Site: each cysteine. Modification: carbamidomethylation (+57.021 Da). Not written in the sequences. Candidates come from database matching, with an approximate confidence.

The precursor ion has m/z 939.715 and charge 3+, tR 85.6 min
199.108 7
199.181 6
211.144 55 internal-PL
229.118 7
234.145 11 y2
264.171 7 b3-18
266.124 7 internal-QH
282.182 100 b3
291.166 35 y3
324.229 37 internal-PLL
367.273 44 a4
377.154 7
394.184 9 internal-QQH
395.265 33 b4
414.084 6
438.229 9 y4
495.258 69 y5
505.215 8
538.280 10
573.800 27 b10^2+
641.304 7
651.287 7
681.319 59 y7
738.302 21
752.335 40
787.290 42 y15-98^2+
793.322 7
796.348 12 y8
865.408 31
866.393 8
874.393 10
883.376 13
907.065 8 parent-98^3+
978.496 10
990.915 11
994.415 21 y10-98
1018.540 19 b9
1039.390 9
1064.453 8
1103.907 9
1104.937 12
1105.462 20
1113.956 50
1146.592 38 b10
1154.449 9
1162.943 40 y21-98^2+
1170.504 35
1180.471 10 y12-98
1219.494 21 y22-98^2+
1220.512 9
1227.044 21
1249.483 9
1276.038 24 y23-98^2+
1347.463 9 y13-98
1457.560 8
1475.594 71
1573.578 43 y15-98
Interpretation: APLLTEQQHQPES(+79.97)GEES(+79.97)DGEGFGSK
Confidence: 99%
Molecular formula: C111H171N31O51P2
Monoisotopic mass: 2816.1215 Da
Bond coverage: 10 of 24
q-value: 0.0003
Protein's organism: Caenorhabditis elegans
Neutral mass: 2816.123 Da
Order taken from the database: A1-L3, T5-H9, P11-S17, G19-E20, S24-K25

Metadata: The specimen is from Caenorhabditis elegans. Young adult worms sonicated in PTS buffer; biotinylated proteins enriched on streptavidin agarose; reduced, alkylated, trypsin digested, detergent removed, C18 desalted. Experimental condition: material: whole animals, neuronal proteins labelled by TurboID; genotype: pan-neuronal pkc-1(A160E) gain of function; pan-neuronal TurboID; time: young adult; extract: streptavidin-enriched proteins, phosphopeptides. Enzymatic digestion was performed using trypsin. Acquisition: HCD on Q Exactive HF.